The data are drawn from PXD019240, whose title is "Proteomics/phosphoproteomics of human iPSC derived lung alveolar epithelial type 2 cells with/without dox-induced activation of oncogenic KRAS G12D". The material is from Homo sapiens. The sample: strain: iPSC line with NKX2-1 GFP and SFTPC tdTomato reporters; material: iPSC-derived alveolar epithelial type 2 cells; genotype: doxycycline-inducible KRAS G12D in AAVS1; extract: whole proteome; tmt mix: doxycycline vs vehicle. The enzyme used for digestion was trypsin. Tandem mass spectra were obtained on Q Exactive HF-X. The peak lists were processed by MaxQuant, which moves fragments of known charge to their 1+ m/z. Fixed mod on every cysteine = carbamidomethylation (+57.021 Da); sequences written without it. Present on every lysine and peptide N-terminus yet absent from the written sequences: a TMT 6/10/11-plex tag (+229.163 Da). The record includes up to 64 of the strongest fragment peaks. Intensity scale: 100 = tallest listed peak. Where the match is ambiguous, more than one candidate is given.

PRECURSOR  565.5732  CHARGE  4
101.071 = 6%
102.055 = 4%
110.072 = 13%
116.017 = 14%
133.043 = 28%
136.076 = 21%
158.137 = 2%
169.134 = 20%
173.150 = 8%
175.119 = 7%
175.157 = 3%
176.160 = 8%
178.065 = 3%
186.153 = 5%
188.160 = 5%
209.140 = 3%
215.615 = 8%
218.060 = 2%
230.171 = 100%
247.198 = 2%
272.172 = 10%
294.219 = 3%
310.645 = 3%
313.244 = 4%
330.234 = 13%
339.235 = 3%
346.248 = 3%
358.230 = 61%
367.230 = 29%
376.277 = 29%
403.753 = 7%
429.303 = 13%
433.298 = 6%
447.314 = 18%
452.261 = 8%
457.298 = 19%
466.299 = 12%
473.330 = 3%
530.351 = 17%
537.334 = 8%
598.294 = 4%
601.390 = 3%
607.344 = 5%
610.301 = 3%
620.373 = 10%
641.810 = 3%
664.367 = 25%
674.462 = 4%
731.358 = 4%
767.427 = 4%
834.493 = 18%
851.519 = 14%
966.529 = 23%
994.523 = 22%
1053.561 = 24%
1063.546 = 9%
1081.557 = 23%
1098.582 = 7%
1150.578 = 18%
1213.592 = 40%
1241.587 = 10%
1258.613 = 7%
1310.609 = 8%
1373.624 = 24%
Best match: HVATEYQENKAPGK - secure, 99%
Modifications: only the fixed ones | Elemental formula: C92[13C]12H166N23[15N]3O29 | Calculated mass: 2258.2628 Da | Share of listed intensity explained: 31% | Backbone bonds with an ion: 8 of 13 | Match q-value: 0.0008 | Protein: Chromosome-associated kinesin KIF4A (KIF4A, O95239) | Observed mass: 2258.264 Da | Order not fixed by the main ion series: T4-E5, Y6-K10
Identified fragments: 376.277 -> y1; 433.298 -> y2; 530.351 -> y3; 601.390 -> y4; 367.230 -> b1; 466.299 -> b2; 537.334 -> b3; 767.427 -> b5; 620.373 -> b4-H2O; 339.235 -> a1; 101.071 -> imm(Q); 102.055 -> imm(E); 110.072 -> imm(H); 136.076 -> imm(Y); 230.171 -> whole tag